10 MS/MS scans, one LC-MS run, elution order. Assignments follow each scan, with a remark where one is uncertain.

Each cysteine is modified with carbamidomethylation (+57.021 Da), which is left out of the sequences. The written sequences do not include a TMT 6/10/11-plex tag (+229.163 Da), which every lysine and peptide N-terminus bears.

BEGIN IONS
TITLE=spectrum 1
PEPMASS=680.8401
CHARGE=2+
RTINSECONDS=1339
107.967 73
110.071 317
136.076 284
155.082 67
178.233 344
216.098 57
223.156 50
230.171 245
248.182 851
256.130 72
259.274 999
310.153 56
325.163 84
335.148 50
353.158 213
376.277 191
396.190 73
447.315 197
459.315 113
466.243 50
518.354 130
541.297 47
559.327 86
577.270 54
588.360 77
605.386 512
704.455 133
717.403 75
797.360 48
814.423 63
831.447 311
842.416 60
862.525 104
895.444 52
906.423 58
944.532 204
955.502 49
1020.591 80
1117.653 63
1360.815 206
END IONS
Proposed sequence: no reliable match

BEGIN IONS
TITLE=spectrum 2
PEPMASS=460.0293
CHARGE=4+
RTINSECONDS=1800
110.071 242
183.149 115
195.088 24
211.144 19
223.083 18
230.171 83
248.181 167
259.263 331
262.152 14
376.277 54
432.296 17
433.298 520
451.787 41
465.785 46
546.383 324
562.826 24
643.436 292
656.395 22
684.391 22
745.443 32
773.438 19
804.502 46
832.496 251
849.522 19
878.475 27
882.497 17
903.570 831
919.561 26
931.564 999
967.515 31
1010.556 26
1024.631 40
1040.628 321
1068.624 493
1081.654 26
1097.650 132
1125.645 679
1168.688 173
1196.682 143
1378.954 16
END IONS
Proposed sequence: no peptide assigned

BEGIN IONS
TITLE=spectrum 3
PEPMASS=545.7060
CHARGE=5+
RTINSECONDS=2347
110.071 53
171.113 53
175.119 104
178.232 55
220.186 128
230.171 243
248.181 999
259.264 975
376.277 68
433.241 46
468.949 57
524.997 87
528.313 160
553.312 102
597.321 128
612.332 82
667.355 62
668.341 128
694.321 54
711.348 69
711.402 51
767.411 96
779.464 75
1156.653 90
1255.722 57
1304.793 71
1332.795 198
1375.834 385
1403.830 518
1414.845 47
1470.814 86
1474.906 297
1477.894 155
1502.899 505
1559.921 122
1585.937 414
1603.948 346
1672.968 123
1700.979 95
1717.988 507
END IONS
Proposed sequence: unidentified

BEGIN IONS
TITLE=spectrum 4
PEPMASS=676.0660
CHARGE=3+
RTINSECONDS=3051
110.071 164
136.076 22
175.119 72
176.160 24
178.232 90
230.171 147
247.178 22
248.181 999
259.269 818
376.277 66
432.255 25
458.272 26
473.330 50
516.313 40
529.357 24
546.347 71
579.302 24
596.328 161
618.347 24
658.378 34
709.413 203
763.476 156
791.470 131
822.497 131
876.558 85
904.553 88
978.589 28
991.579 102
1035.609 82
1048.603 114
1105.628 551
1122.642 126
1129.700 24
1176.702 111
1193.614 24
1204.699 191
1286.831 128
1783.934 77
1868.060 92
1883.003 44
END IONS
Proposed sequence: none found

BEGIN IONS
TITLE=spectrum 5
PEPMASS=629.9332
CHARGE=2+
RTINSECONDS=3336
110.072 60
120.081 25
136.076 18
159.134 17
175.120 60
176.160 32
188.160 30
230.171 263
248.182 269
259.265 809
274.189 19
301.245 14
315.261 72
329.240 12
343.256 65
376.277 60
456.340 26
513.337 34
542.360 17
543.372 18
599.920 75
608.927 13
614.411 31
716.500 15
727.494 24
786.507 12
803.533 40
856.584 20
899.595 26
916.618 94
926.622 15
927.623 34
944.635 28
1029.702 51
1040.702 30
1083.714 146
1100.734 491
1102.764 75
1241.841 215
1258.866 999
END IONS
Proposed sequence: ILSALKR
Confidence: 90%
Modifications: only the fixed ones
Formula: C52[13C]8H109N13[15N]2O13
Theoretical neutral mass: 1257.8538 Da
Backbone bonds with an ion: 6 of 6
Order not fixed by the main ion series: none
Identified fragments:
1258.87,p
230.17,cleaved tag
916.62,y6
315.26,a1
343.26,b1
175.12,y1
803.53,y5
614.41,b4
456.34,b2
899.60,y6-NH3
727.49,b5
543.37,b3
716.50,y4
786.51,y5-NH3

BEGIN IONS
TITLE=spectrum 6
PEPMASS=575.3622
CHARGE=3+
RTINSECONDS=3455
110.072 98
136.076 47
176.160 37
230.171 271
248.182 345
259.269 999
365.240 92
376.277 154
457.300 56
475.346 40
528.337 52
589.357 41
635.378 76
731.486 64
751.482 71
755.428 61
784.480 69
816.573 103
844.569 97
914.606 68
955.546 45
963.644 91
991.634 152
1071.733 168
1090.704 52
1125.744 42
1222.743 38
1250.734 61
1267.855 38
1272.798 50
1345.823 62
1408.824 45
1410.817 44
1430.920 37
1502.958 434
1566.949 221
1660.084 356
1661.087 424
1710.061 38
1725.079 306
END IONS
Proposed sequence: YM[Oxidation]LPQLKK
Confidence: 25%
Also possible: NLKNGYTVK (confidence 10%)
Another sequence also explains some of the peaks.
Identified fragments (best match):
230.17,cleaved tag
1071.73,y5
376.28,y1
365.24,a1
136.08,Imm-Y
589.36,b3-CH4SO
1267.86,y7-CH4SO

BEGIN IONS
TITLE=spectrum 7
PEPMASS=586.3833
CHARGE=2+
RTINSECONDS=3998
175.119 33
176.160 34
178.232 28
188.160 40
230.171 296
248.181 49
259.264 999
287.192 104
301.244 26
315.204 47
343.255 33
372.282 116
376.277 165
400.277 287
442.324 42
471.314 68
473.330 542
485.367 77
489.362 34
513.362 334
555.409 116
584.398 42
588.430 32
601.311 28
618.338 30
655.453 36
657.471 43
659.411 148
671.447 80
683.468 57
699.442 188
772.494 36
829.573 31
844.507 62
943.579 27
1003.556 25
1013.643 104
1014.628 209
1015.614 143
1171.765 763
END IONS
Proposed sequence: LGLARTRR
Confidence: 70%
Identified fragments:
1171.77,p
513.36,b3
230.17,cleaved tag
400.28,b2
659.41,y5
372.28,a2
485.37,a3
584.40,b4
772.49,y6
343.26,b1
175.12,y1

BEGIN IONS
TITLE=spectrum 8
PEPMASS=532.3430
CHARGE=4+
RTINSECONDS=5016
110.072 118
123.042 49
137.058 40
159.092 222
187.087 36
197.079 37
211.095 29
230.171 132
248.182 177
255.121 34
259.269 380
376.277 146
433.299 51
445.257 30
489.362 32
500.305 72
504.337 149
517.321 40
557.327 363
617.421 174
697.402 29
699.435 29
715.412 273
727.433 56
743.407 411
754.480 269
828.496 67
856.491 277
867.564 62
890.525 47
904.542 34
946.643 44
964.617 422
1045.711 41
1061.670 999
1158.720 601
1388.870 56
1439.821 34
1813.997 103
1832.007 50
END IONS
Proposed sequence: no reliable match

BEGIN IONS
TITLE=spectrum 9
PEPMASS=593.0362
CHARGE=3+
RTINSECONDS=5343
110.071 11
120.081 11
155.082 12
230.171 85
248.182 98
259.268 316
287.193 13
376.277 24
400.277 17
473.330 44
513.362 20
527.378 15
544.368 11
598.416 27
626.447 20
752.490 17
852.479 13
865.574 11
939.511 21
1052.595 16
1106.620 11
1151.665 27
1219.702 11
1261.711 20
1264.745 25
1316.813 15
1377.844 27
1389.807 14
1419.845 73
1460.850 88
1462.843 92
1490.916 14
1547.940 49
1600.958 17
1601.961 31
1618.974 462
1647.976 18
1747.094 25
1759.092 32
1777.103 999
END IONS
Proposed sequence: GILIDGVVYLEK
Confidence: 40%
Identified fragments:
1777.10,p
230.17,cleaved tag
1151.67,y8
1264.75,y9
376.28,y1
513.36,b3
626.45,b4
400.28,b2
1490.92,y11
287.19,b1
Looks chimeric with: ALLAPGLPGIVAPK (3+), giving y2 473.33, b3 527.38, y3 544.37, b4 598.42, b6 752.49, b7 865.57

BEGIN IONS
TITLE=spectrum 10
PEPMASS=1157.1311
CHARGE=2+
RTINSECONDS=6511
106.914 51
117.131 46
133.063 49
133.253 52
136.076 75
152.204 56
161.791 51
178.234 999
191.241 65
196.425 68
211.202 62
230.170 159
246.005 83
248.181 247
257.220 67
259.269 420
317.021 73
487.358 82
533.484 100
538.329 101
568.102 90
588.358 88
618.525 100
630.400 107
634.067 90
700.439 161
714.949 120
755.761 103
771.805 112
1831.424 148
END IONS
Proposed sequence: unidentified

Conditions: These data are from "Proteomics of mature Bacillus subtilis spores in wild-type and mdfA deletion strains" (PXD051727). Species: Bacillus subtilis PY79. Sample conditions: strain: PY79; material: mature spores; extract: high pH reversed-phase peptide fraction; fraction: 8. Proteolysis: trypsin. Analysis was carried out on Orbitrap Fusion.